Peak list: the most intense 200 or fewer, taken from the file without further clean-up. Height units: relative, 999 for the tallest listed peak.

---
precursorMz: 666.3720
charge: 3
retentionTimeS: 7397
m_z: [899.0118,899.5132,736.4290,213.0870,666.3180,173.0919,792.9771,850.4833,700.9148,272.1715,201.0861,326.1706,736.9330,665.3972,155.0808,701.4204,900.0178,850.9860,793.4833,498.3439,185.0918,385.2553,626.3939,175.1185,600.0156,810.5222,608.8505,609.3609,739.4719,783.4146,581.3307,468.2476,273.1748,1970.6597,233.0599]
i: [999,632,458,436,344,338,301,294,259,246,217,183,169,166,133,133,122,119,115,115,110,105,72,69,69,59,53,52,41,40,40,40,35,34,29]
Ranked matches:
1. AEPDIAALAELAALQLLPR with a sodium ion in place of a proton (+21.982 Da) (unlocalised) (90%)
Taxon: Escherichia coli
Observed mass: 1996.094 Da
Explained peaks: 175.1185 [y1], 272.1715 [y2], 385.2553 [y3], 498.3439 [y4], 626.3939 [y5], 739.4719 [y6], 810.5222 [y7], 608.8505 [y11²⁺], 700.9148 [y13²⁺], 736.4290 [y14²⁺], 792.9771 [y15²⁺], 850.4833 [y16²⁺], 899.0118 [y17²⁺], 201.0861 [b2], 609.3609 [y5-NH3], 173.0919 [a2], 185.0918 [int PD-CO], 213.0870 [int PD], 326.1706 [int PDI], 581.3307 [int PDIAAL], 273.1748 [y2+i], 701.4204 [y13²⁺+i], 736.9330 [y14²⁺+i], 793.4833 [y15²⁺+i], 850.9860 [y16²⁺+i], 899.5132 [y17²⁺+i], 900.0178 [y17²⁺+2i]

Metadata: Material from Escherichia coli was analysed. Recorded for this sample: strain: K-12; material: cell pellet; medium: M9 minimal medium with glucose. Cleaved with trypsin. The instrument was Q Exactive Plus, and the fragmentation method was HCD.